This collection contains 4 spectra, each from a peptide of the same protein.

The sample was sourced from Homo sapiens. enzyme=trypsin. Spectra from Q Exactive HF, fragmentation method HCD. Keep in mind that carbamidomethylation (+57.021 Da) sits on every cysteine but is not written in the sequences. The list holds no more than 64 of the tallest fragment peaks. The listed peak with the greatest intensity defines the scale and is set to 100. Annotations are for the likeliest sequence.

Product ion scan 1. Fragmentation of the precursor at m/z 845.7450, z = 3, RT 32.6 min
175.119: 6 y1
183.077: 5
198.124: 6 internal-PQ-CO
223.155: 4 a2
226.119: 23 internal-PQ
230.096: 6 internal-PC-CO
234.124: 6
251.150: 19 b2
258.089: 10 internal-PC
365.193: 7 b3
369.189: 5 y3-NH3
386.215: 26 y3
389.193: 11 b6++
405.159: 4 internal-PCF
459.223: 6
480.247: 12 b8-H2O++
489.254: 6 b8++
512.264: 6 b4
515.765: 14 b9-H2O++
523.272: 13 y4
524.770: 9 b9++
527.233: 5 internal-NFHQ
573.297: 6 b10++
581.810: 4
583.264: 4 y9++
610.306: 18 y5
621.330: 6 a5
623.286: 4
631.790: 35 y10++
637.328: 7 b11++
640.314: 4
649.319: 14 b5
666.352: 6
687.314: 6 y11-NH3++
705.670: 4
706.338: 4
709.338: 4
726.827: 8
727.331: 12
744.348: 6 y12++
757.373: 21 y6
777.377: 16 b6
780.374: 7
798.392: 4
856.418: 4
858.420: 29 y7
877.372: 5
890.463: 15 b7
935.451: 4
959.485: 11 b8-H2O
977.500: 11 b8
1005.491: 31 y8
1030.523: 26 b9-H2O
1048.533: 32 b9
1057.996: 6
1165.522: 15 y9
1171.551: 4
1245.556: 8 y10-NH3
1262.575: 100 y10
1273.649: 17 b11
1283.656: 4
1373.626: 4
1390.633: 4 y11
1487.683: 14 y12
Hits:
  LHNFHQLSAPQPCFTFSHPNR (near certain)

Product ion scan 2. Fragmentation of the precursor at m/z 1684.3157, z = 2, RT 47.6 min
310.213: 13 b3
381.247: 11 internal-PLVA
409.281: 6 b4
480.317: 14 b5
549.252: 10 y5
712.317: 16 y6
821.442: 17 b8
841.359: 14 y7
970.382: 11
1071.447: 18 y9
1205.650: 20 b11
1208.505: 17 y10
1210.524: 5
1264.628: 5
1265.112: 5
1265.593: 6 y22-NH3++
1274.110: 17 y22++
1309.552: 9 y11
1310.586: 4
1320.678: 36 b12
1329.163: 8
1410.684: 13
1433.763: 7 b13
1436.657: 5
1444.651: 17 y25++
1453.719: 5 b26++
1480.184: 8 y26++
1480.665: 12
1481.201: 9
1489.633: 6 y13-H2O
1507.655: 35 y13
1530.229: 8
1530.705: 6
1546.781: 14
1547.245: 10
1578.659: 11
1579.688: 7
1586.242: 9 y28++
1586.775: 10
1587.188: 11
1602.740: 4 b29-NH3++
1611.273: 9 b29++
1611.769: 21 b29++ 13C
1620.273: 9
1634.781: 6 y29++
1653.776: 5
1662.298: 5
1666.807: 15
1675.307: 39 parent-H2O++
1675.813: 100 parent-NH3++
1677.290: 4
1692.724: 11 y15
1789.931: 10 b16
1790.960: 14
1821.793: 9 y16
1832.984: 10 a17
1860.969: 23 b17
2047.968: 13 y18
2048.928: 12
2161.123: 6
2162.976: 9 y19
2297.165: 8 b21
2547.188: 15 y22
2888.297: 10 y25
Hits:
  VPLVAPEDLRDDIIENAPTTHTEEYSGEEK (near certain)

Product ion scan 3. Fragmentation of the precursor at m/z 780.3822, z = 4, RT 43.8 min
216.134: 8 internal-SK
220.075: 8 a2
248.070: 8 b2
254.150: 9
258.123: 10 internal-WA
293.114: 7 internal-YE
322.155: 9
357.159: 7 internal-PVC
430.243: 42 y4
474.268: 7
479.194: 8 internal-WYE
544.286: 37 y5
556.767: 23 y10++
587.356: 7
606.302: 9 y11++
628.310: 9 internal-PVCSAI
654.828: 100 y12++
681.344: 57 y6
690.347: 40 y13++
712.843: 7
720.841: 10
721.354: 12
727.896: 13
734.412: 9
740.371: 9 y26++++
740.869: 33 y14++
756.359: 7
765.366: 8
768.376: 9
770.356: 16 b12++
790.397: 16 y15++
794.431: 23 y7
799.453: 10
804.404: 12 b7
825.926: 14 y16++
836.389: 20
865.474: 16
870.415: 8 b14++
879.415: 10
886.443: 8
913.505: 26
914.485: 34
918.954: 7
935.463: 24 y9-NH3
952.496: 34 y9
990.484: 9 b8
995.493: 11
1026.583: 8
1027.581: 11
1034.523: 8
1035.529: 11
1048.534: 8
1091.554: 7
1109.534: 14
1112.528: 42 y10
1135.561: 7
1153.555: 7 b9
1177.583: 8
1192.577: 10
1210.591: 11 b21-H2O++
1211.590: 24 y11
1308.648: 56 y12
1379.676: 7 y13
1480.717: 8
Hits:
  CSNSKKVWYEWAVTAPVCSAIHNPTGR (near certain)

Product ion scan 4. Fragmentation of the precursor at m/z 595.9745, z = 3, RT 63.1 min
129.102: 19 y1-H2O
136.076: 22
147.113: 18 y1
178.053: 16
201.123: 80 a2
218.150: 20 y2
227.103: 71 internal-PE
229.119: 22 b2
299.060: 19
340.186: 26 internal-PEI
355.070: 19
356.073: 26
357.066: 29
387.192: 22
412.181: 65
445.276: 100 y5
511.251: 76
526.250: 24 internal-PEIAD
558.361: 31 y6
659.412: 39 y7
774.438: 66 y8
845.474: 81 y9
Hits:
  DLNCVPEIADTLGAVAK (near certain)

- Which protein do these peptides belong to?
  Protein arginine N-methyltransferase 5 (PRMT5, O14744).

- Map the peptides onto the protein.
  DLNCVPEIADTLGAVAK (19-35), VPLVAPEDLRDDIIENAPTTHTEEYSGEEK (155-184), LHNFHQLSAPQPCFTFSHPNR (506-526), CSNSKKVWYEWAVTAPVCSAIHNPTGR (605-631).

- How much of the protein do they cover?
  15% of the sequence (95 out of 637 residues).